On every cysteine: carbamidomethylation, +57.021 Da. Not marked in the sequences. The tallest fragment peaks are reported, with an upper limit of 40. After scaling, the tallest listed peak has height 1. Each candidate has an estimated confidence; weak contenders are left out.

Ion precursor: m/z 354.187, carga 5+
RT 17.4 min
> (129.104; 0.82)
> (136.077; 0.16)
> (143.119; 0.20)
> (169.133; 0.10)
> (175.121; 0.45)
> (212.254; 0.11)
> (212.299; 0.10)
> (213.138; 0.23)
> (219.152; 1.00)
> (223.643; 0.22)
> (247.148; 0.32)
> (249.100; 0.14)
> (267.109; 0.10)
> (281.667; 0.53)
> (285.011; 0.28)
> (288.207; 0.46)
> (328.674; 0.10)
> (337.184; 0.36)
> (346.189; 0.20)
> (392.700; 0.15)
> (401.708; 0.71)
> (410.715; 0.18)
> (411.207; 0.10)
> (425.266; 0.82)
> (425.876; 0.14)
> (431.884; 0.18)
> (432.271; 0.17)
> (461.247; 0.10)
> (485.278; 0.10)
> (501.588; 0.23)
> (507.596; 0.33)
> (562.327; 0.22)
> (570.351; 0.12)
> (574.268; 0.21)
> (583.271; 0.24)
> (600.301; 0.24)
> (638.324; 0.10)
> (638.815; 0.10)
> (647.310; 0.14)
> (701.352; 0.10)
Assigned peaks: y1 +R (175.121) | y2 +L (288.207) | y3 +H (425.266) | y3²⁺ (213.138) | y4 +H (562.327) | y4²⁺ (281.667) | y5²⁺ +E (346.189) | y6²⁺ +E (410.715) | y9²⁺ +EDT (583.271) | y10²⁺ +K (647.310) | y10³⁺ (431.884) | y13³⁺ +GGI (507.596) | b2 +FV (247.148) | y5-H2O²⁺ (337.184) | y6-H2O²⁺ (401.708) | y9-H2O²⁺ (574.268) | y10-H2O²⁺ (638.324) | y10-NH3²⁺ (638.815) | a2 (219.152)
Candidate sequences:
1) FVGGIKEDTEEHHLR (0.99)
Mods: none
Elemental formula: C77H119N23O25
Monoisotopic mass: 1765.8747 Da
Intensity explained: 64%
Bonds covered: 9 of 14
Neutral mass: 1765.899 Da
Termini: one end was not made by the enzyme

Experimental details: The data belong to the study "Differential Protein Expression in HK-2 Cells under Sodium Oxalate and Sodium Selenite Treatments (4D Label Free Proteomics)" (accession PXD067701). Organism: Homo sapiens. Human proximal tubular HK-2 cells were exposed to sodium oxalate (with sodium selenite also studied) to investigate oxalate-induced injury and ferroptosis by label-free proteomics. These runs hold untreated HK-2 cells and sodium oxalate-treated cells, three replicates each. Sample conditions: strain: HK-2; material: cells; treatment: sodium oxalate. For digestion, trypsin was used. Instrument: Q Exactive, HCD.